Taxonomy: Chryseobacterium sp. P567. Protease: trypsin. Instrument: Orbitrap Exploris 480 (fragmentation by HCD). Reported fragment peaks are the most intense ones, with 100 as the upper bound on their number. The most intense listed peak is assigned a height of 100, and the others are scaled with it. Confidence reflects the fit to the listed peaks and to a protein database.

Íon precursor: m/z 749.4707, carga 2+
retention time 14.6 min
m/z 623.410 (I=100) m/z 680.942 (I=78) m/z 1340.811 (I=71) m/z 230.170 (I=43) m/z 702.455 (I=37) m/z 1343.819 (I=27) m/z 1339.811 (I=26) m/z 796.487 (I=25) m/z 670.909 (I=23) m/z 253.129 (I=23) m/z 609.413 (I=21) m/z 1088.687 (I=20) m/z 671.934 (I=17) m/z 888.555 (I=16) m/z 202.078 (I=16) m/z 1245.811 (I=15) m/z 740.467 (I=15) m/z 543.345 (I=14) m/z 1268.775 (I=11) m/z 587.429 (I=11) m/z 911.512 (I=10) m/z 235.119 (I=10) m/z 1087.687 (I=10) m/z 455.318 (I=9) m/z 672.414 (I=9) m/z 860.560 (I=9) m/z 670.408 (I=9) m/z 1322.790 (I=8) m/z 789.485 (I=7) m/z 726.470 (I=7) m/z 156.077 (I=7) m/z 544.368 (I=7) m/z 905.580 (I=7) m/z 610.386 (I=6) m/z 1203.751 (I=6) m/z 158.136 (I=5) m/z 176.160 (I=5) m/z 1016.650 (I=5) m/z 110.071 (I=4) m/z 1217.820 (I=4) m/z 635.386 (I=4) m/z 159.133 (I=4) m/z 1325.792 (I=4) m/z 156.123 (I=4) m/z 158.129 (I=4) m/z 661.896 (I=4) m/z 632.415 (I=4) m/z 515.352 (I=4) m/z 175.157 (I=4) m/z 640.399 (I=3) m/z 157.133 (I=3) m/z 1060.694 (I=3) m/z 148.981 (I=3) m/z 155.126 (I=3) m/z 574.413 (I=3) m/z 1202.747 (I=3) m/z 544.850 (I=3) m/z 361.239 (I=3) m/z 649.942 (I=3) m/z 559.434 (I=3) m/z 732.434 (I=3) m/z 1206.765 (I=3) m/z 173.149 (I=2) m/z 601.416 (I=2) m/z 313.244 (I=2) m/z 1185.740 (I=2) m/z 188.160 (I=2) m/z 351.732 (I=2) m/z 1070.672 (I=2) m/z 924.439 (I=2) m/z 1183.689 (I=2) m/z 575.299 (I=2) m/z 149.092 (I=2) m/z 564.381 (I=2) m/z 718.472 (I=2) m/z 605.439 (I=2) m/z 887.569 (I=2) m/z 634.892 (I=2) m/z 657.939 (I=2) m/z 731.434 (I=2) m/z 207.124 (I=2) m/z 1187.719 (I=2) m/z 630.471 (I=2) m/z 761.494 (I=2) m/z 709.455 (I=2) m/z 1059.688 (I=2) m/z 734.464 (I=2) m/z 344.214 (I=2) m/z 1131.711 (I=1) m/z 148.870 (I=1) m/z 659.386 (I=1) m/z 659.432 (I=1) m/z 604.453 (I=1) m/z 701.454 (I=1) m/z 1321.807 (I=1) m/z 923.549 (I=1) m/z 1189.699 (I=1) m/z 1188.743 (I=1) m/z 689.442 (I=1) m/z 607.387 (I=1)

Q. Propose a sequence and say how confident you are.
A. [+229.1629]-K[+229.1629]DSVK[+229.1629]PH
Posterior probability: 0.99

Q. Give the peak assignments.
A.
ion	m/z
b5++	623.410
intact tag	230.170
b2+	702.455
y5+	796.487
y2+	253.129
b6++	671.934
b4+	888.555
b5+	1245.811
p-H2O++	740.467
b1+	587.429
y6+	911.512
y2-H2O+	235.119
a4+	860.560
b3+	789.485
y1+	156.077
int. SVK[+229.1629]	544.368
y3+	610.386
immonium H	110.071
a5+	1217.820
a1+	559.434
a3+	761.494
y4+	709.455

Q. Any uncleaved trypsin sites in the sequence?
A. missed=1; after K1.

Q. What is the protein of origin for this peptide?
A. Elongation factor Tu (tuf, A0A1Z3W546, Chryseobacterium indologenes), residues 305 to 311; the same sequence is also encoded elsewhere (other genes: 1).